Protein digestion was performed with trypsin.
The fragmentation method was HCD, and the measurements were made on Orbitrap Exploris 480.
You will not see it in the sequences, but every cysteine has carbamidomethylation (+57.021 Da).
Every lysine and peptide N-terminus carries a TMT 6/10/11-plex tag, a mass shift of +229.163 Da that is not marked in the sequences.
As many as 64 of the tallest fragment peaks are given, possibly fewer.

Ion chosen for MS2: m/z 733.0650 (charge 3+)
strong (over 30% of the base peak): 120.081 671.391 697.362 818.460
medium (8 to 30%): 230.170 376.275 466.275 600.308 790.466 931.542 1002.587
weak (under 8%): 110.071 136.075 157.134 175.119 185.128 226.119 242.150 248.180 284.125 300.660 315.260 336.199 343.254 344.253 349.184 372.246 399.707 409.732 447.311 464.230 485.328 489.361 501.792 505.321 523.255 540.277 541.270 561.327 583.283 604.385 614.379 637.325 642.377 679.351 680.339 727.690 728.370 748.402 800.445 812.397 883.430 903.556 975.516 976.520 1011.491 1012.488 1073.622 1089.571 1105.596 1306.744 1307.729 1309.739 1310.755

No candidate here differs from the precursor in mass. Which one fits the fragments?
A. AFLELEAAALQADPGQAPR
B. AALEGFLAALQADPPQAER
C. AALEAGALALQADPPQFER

B, that is, AALEGFLAALQADPPQAER. Match counts for b and y ions: 1 for A, 16 for B and 6 for C.

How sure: firm, 99%
Assigned peaks: [(120.081, "imm(F)"), (157.134, "int AL-CO"), (175.119, "y1"), (185.128, "int AL"), (226.119, "int PQ"), (230.170, "cleaved tag"), (242.150, "int LQ"), (284.125, "int ADP"), (300.660, "y5 2+"), (344.253, "a2"), (349.184, "y6 2+"), (372.246, "b2"), (485.328, "b3"), (523.255, "int PPQAE"), (583.283, "y5-NH3"), (600.308, "y5"), (614.379, "b4"), (671.391, "b5"), (679.351, "y6-H2O"), (680.339, "y6-NH3"), (697.362, "y6"), (790.466, "a6"), (800.445, "b6-H2O"), (812.397, "y7"), (818.460, "b6"), (883.430, "y8"), (903.556, "a7"), (931.542, "b7"), (1002.587, "b8"), (1011.491, "y9"), (1012.488, "y9 isotope"), (1073.622, "b9")]